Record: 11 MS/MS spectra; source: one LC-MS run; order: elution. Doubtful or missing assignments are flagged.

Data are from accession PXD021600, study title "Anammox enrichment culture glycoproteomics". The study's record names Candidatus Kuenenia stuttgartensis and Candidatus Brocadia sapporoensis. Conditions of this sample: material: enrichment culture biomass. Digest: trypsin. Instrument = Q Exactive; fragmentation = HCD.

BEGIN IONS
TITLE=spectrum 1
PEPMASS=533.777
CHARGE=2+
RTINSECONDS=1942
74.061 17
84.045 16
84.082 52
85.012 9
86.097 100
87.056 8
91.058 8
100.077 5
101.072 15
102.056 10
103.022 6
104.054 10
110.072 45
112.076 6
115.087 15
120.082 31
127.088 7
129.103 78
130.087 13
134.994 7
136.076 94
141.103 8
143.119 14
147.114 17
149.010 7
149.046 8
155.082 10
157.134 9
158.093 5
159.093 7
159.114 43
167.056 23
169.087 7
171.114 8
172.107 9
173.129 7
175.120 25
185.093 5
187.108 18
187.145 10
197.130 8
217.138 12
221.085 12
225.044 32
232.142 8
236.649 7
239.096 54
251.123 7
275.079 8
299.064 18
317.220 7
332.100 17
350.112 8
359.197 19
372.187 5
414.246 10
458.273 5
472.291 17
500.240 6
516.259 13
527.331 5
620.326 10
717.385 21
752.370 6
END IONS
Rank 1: SVYPSSEGLK
Conf.: 75%
Runners-up: something else, 25%
Explained peaks:
86.10  immonium L/I
136.08  immonium Y
129.10  y1-H2O
84.08  immonium K-NH3
159.11  a2
717.39  y7
359.20  y7++
187.11  b2
147.11  y1
84.05  immonium E-H2O
130.09  y1-NH3
620.33  y6
102.06  immonium E
317.22  y3

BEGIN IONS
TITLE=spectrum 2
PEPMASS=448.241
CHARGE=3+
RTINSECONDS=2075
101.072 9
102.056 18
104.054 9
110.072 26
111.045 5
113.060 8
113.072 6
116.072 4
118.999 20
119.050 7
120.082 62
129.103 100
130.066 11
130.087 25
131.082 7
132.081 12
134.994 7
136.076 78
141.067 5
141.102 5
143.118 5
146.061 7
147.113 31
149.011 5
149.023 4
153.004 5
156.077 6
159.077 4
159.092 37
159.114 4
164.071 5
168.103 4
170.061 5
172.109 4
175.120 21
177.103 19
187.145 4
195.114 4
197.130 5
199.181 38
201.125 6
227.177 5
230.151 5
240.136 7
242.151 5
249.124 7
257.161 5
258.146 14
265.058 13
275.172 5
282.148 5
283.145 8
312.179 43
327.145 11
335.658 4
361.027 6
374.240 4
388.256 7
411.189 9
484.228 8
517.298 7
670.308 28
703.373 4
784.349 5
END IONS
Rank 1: TKPPSEWELQK
Conf.: 98%
Explained peaks:
129.10  y1-H2O
159.09  immonium W
147.11  y1
130.09  y1-NH3
102.06  immonium E
258.15  y2-NH3
101.07  immonium Q
388.26  y3
517.30  y4
275.17  y2
257.16  y2-H2O
230.15  b2
703.37  y5

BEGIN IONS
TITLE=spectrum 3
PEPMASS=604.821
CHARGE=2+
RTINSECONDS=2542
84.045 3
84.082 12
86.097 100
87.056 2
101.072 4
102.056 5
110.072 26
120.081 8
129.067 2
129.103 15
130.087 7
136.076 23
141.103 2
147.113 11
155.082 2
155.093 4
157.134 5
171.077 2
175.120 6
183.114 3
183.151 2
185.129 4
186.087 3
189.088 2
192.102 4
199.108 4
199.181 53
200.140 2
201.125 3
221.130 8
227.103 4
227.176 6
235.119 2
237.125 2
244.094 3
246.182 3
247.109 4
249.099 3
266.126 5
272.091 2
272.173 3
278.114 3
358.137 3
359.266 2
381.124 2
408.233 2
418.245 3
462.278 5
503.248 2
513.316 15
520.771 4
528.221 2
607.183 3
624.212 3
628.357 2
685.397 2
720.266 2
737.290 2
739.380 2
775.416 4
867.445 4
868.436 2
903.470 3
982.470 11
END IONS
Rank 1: not identified

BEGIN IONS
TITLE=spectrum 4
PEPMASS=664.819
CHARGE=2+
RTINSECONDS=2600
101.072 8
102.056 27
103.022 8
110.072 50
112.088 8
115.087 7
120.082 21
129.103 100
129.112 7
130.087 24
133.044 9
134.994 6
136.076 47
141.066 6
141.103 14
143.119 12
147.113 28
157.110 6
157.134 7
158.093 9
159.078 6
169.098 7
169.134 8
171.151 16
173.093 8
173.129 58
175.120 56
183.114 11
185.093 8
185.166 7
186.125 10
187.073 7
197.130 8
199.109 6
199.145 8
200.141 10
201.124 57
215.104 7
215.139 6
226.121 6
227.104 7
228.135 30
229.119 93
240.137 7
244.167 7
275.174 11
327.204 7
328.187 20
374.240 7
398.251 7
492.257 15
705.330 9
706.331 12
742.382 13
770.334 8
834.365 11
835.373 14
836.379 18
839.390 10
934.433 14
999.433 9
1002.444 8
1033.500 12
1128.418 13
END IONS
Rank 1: not identified

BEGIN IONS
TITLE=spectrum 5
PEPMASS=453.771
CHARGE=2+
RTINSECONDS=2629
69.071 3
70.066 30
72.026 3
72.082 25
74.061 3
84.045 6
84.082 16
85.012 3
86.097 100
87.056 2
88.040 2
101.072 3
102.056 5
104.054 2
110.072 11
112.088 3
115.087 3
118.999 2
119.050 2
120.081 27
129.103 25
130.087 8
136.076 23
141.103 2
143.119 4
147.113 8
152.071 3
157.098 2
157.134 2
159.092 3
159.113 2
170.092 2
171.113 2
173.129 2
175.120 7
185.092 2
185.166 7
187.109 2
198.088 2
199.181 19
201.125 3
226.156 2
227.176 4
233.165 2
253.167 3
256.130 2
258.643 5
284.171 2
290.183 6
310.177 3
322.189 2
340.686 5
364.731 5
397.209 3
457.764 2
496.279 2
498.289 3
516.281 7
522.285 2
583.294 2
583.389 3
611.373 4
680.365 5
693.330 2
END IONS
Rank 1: LLPSVSYK
Conf.: 65%
Runners-up: something else, 35%
Explained peaks:
86.10  immonium L/I
70.07  immonium P
129.10  y1-H2O
72.08  immonium V
136.08  immonium Y
199.18  a2
84.08  immonium K-NH3
147.11  y1
130.09  y1-NH3
680.37  y6
340.69  y6++
227.18  b2
397.21  y3
310.18  y2
185.09  internal-PS
159.11  internal-SV-CO
496.28  y4
187.11  internal-SV
157.10  internal-PS-CO

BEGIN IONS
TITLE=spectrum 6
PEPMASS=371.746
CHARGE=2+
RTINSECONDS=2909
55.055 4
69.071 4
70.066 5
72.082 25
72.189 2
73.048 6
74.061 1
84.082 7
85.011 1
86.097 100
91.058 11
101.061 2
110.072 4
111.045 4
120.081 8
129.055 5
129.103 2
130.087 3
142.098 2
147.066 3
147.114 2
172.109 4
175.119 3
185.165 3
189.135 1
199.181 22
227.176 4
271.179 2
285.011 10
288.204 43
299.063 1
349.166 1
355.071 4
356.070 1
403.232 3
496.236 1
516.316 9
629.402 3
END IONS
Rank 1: unassigned

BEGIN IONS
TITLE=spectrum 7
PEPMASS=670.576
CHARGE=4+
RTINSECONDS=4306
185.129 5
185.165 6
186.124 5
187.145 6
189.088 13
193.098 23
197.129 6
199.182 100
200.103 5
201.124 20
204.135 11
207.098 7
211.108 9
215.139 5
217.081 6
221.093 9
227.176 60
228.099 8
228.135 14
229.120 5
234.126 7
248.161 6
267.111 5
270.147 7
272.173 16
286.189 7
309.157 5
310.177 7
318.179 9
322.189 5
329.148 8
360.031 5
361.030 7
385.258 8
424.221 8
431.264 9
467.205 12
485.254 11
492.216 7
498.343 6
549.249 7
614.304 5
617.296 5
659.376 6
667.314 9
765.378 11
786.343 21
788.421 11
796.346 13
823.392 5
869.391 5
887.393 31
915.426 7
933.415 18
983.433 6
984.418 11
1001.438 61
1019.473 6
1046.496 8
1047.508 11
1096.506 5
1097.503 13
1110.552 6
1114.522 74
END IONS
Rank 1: unknown
Some peaks fit a peptide that may have been co-isolated: LILNTDGEYFR/2 at m/z 670.85, with b2 227.18, y2 322.19, y3 485.25, y6 786.34, y7 887.39, y8 1001.44, y9 1114.52

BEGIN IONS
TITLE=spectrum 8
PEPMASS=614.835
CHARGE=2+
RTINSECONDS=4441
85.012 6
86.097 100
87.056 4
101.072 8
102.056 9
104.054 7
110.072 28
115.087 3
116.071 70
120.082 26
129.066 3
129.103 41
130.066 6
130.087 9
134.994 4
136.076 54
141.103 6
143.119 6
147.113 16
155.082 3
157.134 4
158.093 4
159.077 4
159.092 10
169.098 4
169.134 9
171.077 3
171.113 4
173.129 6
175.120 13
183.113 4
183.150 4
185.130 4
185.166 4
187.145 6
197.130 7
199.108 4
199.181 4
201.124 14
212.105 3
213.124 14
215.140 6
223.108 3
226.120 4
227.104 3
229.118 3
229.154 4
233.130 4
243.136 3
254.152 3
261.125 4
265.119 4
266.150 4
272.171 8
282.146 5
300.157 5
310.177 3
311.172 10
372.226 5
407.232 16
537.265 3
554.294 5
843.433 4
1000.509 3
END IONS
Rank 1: unassigned

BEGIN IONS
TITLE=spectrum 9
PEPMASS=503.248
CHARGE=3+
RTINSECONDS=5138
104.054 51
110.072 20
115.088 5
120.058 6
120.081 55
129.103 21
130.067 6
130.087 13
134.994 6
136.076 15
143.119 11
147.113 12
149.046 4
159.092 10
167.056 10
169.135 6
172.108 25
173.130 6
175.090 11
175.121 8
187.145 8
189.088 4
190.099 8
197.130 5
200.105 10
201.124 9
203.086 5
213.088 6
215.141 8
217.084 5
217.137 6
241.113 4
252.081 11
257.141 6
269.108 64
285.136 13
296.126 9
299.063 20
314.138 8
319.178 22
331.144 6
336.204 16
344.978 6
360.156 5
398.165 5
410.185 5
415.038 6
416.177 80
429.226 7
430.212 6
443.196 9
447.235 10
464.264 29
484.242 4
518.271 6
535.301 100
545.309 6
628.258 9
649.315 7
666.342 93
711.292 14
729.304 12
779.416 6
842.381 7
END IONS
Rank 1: HIVNAMLQC(cam)HER
Conf.: 30%
Runners-up: something else, 70%
Explained peaks:
535.30  b5
666.34  b6
104.05  immonium M
464.26  b4
110.07  immonium H
711.29  y5-H2O
729.30  y5
447.24  b4-NH3
175.12  y1
649.32  b6-NH3
842.38  y6
518.27  b5-NH3
430.21  internal-NAML
779.42  b7

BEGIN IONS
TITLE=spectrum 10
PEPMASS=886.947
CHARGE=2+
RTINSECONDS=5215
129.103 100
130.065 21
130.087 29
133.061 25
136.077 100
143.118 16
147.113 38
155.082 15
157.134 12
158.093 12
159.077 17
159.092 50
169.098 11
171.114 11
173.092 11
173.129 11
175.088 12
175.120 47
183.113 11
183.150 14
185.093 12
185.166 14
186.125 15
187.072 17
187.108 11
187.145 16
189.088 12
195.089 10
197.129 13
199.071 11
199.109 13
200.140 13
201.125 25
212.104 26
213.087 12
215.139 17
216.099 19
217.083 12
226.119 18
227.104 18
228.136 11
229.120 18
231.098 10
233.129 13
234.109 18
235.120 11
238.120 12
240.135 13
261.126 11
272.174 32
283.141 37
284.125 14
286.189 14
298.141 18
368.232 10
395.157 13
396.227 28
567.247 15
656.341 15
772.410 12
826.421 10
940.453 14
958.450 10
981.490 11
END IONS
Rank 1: not identified

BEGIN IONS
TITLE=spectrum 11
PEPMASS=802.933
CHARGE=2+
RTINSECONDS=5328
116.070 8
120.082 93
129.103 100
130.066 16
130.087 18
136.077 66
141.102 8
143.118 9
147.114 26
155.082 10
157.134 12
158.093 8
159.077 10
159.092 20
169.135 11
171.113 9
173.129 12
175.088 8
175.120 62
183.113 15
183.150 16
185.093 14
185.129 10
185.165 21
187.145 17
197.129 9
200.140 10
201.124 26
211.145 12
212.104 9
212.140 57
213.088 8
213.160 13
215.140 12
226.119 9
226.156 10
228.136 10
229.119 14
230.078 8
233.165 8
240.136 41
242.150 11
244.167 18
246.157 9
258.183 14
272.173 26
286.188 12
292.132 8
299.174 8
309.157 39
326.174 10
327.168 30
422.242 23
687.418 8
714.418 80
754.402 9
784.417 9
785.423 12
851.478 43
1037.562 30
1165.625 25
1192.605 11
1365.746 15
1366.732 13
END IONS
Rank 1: not identified